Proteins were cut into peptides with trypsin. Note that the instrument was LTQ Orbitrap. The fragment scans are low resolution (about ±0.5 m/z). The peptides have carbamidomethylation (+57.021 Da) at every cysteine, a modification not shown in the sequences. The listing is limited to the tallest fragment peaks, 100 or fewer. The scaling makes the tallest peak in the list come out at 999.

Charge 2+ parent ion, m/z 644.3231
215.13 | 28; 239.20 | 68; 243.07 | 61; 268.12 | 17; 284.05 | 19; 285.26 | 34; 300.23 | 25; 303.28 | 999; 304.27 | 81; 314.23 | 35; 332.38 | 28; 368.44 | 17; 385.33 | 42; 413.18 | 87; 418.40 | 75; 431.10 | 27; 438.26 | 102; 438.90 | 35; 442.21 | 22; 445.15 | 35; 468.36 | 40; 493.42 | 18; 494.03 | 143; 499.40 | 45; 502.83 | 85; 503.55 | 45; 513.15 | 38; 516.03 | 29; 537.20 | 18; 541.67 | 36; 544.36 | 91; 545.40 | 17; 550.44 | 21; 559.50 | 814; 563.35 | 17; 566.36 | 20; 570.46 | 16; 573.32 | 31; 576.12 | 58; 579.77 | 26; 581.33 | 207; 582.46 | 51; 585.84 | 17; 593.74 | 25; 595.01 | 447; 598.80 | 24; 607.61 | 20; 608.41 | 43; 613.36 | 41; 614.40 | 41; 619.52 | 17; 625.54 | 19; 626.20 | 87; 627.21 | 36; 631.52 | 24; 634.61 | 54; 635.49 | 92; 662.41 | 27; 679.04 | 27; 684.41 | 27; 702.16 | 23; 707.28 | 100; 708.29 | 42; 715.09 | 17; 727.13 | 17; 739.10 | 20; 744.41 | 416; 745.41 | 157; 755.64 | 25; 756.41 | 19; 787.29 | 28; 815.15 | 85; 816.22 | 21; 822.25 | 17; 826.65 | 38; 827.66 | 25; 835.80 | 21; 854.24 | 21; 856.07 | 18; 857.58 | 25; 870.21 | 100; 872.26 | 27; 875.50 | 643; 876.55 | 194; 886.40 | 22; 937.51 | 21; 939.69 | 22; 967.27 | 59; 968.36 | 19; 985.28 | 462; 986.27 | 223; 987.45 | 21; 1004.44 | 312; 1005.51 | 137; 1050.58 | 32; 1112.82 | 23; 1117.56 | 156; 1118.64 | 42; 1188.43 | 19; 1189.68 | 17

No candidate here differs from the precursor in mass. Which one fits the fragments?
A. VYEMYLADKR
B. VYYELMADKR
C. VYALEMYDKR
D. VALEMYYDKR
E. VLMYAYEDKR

Select D (VALEMYYDKR). Matched fragment ions of the b and y series: 7 for A, 7 for B, 10 for C, 18 for D and 6 for E.

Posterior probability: 99%
Labelled peaks:
y2 +KR	303.28
y3 +D	418.40
y4 +Y	581.33
y5 +Y	744.41
y6 +M	875.50
y6^2	438.26
y7 +E	1004.44
y7^2	502.83
y8 +L	1117.56
y8^2	559.50
y9^2 +A	595.01
b4	413.18
b5 +M	544.36
b6 +Y	707.28
b7 +Y	870.21
b8 +D	985.28
y2-H2O	285.26
y7-H2O^2	494.03
a4	385.33
prec-H2O^2	635.49
b5 M+1	545.40
y4 M+1	582.46
b6 M+1	708.29
y5 M+1	745.41
y6 M+1	876.55
b8 M+1	986.27
y7 M+1	1005.51
y8 M+1	1118.64